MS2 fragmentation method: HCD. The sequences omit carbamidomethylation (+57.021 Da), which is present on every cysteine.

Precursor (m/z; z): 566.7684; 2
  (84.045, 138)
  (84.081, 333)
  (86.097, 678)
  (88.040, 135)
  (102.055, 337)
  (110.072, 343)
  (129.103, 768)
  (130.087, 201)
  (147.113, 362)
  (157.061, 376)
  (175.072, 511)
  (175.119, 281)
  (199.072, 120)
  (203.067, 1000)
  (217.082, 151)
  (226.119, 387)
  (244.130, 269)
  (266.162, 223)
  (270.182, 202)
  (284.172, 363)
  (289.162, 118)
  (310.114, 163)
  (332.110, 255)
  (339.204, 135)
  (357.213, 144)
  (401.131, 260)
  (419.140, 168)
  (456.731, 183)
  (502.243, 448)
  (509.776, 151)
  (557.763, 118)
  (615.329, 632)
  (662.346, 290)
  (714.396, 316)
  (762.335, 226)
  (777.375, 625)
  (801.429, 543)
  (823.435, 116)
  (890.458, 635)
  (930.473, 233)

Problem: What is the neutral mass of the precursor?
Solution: 1131.522 Da, calculated as (m/z − 1.00728) × 2.

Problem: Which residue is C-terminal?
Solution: It is lysine (K).

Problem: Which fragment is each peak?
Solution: {"203.067": "b(2)", "129.103": "y(1)-H2O", "86.097": "imm(L/I)", "615.329": "y(5)", "801.429": "y(7)", "175.072": "a(2)", "502.243": "y(4)", "284.172": "y(2)", "147.113": "y(1)", "110.072": "imm(H)", "102.055": "imm(E)", "84.081": "imm(K-NH3)", "714.396": "y(6)", "401.131": "b(4)-H2O", "332.110": "b(3)", "930.473": "y(8)", "266.162": "y(2)-H2O", "130.087": "y(1)-NH3", "456.731": "y(8)-H2O^2", "419.140": "b(4)", "217.082": "ES internal", "84.045": "imm(E-H2O)", "88.040": "imm(D)", "199.072": "ES-H2O internal", "557.763": "prec-H2O^2"}

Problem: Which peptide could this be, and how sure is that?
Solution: SDESVLSMHK
Assignment confidence: secure, 99%
Also possible: n/a

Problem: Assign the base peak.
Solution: For m/z 203.067, the assignment is b(2): the first 2 residues (SD), charge 1+.

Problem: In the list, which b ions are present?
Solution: b2, b3 and b4.

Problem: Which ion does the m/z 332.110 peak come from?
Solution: The identity of the m/z 332.110 peak is b(3): the first 3 residues (SDE), charge 1+.

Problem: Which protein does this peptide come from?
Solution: Bifunctional epoxide hydrolase 2 (EPHX2, P34913), residues 412 to 421.